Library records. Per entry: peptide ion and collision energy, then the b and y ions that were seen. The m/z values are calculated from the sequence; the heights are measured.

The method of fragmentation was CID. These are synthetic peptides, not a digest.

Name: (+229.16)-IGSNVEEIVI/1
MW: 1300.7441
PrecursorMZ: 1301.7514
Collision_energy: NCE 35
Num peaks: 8
487.308 20 b3
601.351 70 b4
700.419 100 b5
829.462 220 b6
958.504 659 b7
959.504 20 y9
1071.588 919 b8
1170.657 999 b9

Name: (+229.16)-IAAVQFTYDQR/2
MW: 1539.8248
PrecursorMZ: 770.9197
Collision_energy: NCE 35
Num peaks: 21
303.178 679 y2
343.254 190 b1
414.291 190 b2
415.196 30 y6++
418.204 20 y3
485.328 230 b3
564.278 20 y9++
581.268 30 y4
584.397 280 b4
682.315 60 y5
712.456 250 b5
829.384 90 y6
859.524 120 b6
957.442 120 y7
960.572 120 b7
1056.511 140 y8
1123.635 40 b8
1127.548 180 y9
1198.585 320 y10
1238.662 999 b9
1366.720 60 b10

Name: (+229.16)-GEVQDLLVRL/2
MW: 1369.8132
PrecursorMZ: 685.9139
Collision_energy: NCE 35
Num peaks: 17
287.192 20 b1
288.203 10 y2
387.271 20 y3
416.234 120 b2
500.355 140 y4
515.303 60 b3
613.440 809 y5
620.367 290 b9++
643.361 60 b4
728.466 30 y6
758.388 999 b5
856.525 50 y7
871.472 160 b6
955.594 90 y8
984.556 150 b7
1083.625 70 b8
1084.636 50 y9

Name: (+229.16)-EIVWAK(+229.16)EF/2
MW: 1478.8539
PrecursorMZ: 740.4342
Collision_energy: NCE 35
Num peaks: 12
359.213 589 b1
472.297 649 b2
571.365 689 b3
593.373 629 b6++
652.387 300 y3
657.895 959 b7++
723.424 430 y4
757.445 280 b4
828.482 280 b5
909.503 999 y5
1008.572 659 y6
1121.656 430 y7

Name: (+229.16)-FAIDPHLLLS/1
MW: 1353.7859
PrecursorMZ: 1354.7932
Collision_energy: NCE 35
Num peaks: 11
448.276 50 b2
561.360 60 b3
676.387 999 b4
679.414 100 y6
773.440 10 b5
794.441 10 y7
910.498 130 b6
978.562 20 y9
1023.582 250 b7
1136.667 400 b8
1249.751 619 b9

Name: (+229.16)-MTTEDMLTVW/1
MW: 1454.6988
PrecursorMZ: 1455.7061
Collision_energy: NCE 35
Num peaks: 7
563.306 53 b3
692.349 79 b4
807.376 815 b5
938.416 526 b6
1051.500 999 b7
1152.548 789 b8
1251.616 999 b9

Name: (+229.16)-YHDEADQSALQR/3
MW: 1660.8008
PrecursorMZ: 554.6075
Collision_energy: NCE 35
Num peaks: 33
175.119 60 y1
244.153 20 y4++
265.650 60 b2++
287.669 20 y5++
303.178 90 y2
323.163 280 b3++
351.698 30 y6++
387.685 649 b4++
393.234 40 b1
409.212 20 y7++
416.262 220 y3
423.203 450 b5++
444.730 30 y8++
480.717 999 b6++
487.299 320 y4
509.252 50 y9++
530.292 270 b2
544.746 749 b7++
574.331 529 y5
588.262 180 b8++
623.781 60 b9++
635.295 10 y11++
645.319 110 b3
680.323 90 b10++
702.389 340 y6
744.352 130 b11++
774.362 60 b4
817.416 290 y7
845.399 60 b5
888.453 210 y8
960.426 90 b6
1017.496 30 y9
1132.523 10 y10

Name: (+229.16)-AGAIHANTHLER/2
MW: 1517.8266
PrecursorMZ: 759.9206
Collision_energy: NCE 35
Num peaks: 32
301.207 180 b1
304.162 90 y2
358.229 240 b2
375.727 30 b6++
385.201 20 y6++
417.246 80 y3
429.266 719 b3
432.748 30 b7++
483.272 130 b8++
489.249 50 y8++
542.350 839 b4
545.791 30 y9++
551.801 320 b9++
554.305 170 y4
581.310 20 y10++
608.343 200 b10++
609.821 80 y11++
655.352 180 y5
672.865 430 b11++
679.409 440 b5
750.446 619 b6
769.395 180 y6
840.432 589 y7
864.489 180 b7
965.537 120 b8
977.491 999 y8
1090.575 390 y9
1102.595 100 b9
1161.612 120 y10
1215.680 100 b10
1218.634 390 y11
1344.722 390 b11

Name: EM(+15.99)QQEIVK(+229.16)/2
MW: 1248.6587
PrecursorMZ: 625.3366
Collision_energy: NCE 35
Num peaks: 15
277.085 30 b2
359.239 30 y4++
376.276 999 y1
405.144 20 b3
475.344 969 y2
487.298 60 y6++
533.202 30 b4
560.815 30 y7++
588.428 440 y3
662.245 60 b5
717.471 240 y4
775.329 140 b6
845.529 80 y5
874.398 180 b7
973.588 50 y6

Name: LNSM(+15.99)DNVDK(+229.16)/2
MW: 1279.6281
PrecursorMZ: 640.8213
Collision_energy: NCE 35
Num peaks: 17
228.134 20 b2
315.166 20 b3
376.276 410 y1
462.202 50 b4
483.742 20 y6++
491.303 999 y2
527.258 480 y7++
577.229 250 b5
584.279 290 y8++
590.371 240 y3
691.272 20 b6
704.414 220 y4
790.340 150 b7
819.441 220 y5
905.367 90 b8
966.476 80 y6
1053.508 90 y7

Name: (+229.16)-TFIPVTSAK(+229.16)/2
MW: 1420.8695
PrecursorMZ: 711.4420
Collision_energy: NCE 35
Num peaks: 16
331.218 70 b1
376.276 50 y1
447.313 30 y2
478.286 360 b2
534.345 60 y3
591.370 609 b3
635.393 100 y4
688.423 20 b4
734.461 20 y5
787.492 40 b5
831.514 999 y6
888.539 20 b6
944.598 90 y7
975.571 10 b7
1046.608 20 b8
1091.666 70 y8

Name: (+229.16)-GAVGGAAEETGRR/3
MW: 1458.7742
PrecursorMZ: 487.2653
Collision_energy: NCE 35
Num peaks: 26
175.119 160 y1
194.624 10 y3++
245.148 300 y4++
287.192 30 b1
309.670 230 y5++
331.220 20 y2
358.229 80 b2
374.191 80 y6++
388.242 60 y3
409.709 110 y7++
445.228 60 y8++
457.297 130 b3
473.739 160 y9++
502.249 60 y10++
514.319 90 b4
551.784 70 y11++
571.340 380 b5
587.302 70 y12++
618.332 70 y5
642.377 629 b6
643.339 999 b12++
713.414 310 b7
747.374 40 y6
818.411 10 y7
842.457 230 b8
971.500 130 b9

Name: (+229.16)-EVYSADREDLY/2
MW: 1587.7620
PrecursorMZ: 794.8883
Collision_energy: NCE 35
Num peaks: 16
359.213 120 b1
458.281 70 b2
525.775 70 b7++
590.296 60 b8++
621.345 90 b3
647.809 999 b9++
695.336 300 y5
704.351 210 b10++
708.377 60 b4
779.414 60 b5
810.363 20 y6
881.400 30 y7
894.441 310 b6
968.432 70 y8
1131.495 110 y9
1230.564 100 y10